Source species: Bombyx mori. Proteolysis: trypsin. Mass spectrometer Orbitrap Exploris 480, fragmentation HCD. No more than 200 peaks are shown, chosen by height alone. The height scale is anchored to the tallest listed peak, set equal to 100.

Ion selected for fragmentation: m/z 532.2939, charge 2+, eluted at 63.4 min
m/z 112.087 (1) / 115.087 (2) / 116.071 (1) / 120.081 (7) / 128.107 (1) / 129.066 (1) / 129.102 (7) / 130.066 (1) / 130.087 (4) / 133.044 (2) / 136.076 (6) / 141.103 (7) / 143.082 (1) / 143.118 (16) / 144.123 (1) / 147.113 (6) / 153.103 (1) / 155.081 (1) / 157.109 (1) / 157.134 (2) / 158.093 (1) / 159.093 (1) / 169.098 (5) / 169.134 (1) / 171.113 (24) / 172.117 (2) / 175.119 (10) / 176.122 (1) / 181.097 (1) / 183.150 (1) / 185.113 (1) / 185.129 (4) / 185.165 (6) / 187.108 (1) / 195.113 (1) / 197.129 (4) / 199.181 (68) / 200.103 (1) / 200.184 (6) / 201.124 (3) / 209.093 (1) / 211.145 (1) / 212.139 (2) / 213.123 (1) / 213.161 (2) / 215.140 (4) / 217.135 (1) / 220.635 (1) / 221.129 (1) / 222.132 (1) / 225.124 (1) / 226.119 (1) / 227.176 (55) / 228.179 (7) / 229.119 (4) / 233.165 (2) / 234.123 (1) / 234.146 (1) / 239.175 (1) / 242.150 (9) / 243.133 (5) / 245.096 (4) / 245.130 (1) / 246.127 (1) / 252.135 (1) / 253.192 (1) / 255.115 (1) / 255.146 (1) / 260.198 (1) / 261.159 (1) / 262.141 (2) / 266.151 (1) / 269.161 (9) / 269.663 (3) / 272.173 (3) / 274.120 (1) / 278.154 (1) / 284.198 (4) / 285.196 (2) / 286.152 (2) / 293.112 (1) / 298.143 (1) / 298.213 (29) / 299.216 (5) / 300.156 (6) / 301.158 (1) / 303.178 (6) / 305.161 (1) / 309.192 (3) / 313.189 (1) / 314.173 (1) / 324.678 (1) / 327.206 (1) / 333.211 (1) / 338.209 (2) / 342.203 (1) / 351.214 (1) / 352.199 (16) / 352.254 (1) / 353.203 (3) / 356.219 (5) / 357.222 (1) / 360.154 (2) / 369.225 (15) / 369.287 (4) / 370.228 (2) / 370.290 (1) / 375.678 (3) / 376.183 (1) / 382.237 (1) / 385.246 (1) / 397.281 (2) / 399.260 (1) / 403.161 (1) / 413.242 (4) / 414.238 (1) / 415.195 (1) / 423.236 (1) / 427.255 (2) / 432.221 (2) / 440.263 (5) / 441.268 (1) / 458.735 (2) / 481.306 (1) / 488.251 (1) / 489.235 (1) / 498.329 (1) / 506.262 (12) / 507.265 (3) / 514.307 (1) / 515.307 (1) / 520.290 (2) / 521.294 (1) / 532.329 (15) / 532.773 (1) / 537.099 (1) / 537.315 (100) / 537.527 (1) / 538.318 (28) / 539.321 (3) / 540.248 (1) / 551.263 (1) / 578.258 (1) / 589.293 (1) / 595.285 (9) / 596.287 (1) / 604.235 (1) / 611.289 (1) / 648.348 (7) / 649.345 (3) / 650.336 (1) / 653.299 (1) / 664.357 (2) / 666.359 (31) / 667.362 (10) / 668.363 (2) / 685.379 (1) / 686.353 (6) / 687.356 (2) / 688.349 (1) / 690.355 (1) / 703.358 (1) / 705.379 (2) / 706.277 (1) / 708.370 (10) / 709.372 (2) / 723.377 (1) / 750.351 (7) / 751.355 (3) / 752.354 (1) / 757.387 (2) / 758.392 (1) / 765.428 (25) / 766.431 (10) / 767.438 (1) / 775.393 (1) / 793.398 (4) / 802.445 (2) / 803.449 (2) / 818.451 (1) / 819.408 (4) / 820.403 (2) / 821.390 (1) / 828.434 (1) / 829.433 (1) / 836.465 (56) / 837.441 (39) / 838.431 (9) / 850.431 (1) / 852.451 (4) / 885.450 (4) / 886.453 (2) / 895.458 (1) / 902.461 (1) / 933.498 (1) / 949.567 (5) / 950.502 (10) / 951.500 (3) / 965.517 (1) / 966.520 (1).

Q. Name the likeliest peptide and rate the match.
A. ILEIYEQR
Conf.: very strong

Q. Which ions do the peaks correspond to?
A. 112.09 = immonium R-NH3, 136.08 = immonium Y, 157.11 = y1-H2O, 158.09 = y1-NH3, 175.12 = y1, 176.12 = y1 M+1, 199.18 = a2, 200.18 = a2 M+1, 227.18 = b2, 228.18 = b2 M+1, 286.15 = y2-NH3, 298.14 = y4²⁺, 303.18 = y2, 338.21 = b3-H2O, 356.22 = b3, 357.22 = b3 M+1, 415.20 = y3-NH3, 432.22 = y3, 578.26 = y4-NH3, 595.29 = y4, 596.29 = y4 M+1, 690.36 = y5-H2O, 708.37 = y5, 709.37 = y5 M+1, 819.41 = y6-H2O, 950.50 = y7, 951.50 = y7 M+1
Likely also present: LLAVEPAPPR, 2+, precursor 531.82. Ions: 272.17 = y2, 298.21 = b3, 369.23 = y3, 397.28 = b4, 440.26 = y4, 537.32 = y5, 666.36 = y6, 765.43 = y7, 836.47 = y8